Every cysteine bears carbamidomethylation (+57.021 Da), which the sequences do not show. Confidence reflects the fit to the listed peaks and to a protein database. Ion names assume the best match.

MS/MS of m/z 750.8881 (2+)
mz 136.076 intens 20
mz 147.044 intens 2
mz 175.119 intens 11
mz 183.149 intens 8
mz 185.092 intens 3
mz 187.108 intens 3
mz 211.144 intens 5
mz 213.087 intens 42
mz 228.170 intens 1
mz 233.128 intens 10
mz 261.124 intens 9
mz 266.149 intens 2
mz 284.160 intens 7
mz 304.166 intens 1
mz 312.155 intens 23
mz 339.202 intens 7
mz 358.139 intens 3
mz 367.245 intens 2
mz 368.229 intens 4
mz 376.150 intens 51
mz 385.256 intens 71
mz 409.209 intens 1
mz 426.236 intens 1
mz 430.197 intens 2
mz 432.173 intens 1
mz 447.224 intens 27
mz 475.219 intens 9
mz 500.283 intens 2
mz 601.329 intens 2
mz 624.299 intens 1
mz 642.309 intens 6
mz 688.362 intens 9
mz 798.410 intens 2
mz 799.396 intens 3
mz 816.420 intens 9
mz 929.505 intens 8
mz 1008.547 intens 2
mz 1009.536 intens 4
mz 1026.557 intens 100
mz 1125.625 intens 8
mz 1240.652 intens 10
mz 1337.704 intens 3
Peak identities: 136.076 -> Y immonium | 175.119 -> y1 | 183.149 -> internal PL-28 | 185.092 -> internal PD-28 | 211.144 -> internal PL | 213.087 -> internal PD | 233.128 -> a2 | 261.124 -> b2 | 312.155 -> internal PDV | 339.202 -> internal PLQ | 358.139 -> b3-18 | 367.245 -> y3-18 | 368.229 -> y3-17 | 376.150 -> b3 | 385.256 -> y3 | 409.209 -> internal PDVP | 426.236 -> internal PLQS | 432.173 -> internal QSTD | 447.224 -> a4 | 475.219 -> b4 | 500.283 -> y4 | 601.329 -> y5 | 642.309 -> internal PLQSTD | 688.362 -> y6 | 798.410 -> y7-18 | 799.396 -> y7-17 | 816.420 -> y7 | 929.505 -> y8 | 1008.547 -> y9-18 | 1009.536 -> y9-17 | 1026.557 -> y9 | 1125.625 -> y10 | 1240.652 -> y11 | 1337.704 -> y12
Interpretation: YPDVPLQSTDPLR [0.99]
Elemental formula: C67H105N17O22
Calculated mass: 1499.7620 Da
Matched intensity: 96%
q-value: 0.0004
Protein match: Glutathione S-transferase GST omega1 (SFRICE010915.2, A0A2H1WH63)
Protein positions: 92-104
Species: Spodoptera frugiperda
Order not shown by the fragments: P11-L12

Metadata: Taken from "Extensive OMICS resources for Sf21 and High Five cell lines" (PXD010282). Organisms in this study: Spodoptera frugiperda and Trichoplusia ni. Sample details: strain: Sf21; material: cells; extract: tryptic peptides, high pH reversed-phase prefractionated; method: MaxQuant Andromeda peak list, HCD FTMS. Enzyme: trypsin. Processing: isotope clusters collapsed and converted to charge 1; other peaks left as measured.